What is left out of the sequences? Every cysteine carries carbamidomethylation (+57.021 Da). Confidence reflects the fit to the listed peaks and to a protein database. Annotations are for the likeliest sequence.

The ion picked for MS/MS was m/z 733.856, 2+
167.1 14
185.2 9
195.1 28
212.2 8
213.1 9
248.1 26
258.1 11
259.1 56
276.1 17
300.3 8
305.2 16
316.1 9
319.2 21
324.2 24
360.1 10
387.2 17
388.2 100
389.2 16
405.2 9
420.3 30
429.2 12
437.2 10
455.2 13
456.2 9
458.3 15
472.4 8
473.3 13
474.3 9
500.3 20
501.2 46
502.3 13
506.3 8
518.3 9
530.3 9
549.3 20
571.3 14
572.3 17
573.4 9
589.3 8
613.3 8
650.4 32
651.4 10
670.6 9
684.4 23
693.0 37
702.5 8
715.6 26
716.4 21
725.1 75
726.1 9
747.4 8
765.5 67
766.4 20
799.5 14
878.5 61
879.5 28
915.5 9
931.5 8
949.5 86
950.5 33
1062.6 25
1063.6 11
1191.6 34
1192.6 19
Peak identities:
248.1 → a2+ or y2+
258.1 → b2-H2O+
259.1 → b2-NH3+
276.1 → b2+
319.2 → y3+
387.2 → b3-H2O+
388.2 → b3-NH3+
389.2 → b3-NH3+ iso1
405.2 → b3+
420.3 → y4+
500.3 → b4-H2O+
501.2 → b4-NH3+
502.3 → b4-NH3+ iso1
518.3 → b4+
549.3 → y5+
571.3 → b5-H2O+
572.3 → b5-NH3+
589.3 → b5+
650.4 → y6+
651.4 → y6+ iso1
684.4 → b6-H2O+
702.5 → b6+
725.1 → precursor-H2O++
747.4 → y7-H2O+
765.5 → y7+
766.4 → y7+ iso1
799.5 → b7-H2O+
878.5 → y8+
879.5 → y8+ iso1
931.5 → y9-H2O+
949.5 → y9+
950.5 → y9+ iso1
1062.6 → y10+
1063.6 → y10+ iso1
1191.6 → y11+
1192.6 → y11+ iso1
Call: QM(+15.99)ELAIDTETATK [0.99]
PTMs: oxidation on M2
Calculated mass: 1465.6970 Da
Explained intensity: 73%
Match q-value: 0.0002
Observed mass: 1465.697 Da
Stretches of unproven order: Q1-M2, A11-K13

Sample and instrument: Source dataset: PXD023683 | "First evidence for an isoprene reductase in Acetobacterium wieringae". Experimental condition: organism: enrichment culture (Acetobacterium wieringae and Comamonas sp.); material: cells; medium: H2/bicarbonate minimal medium; treatment: isoprene; time: 10 days. For digestion, trypsin was used. Measured on Orbitrap Fusion Lumos (HCD). The fragment scans are low resolution (about ±0.5 m/z).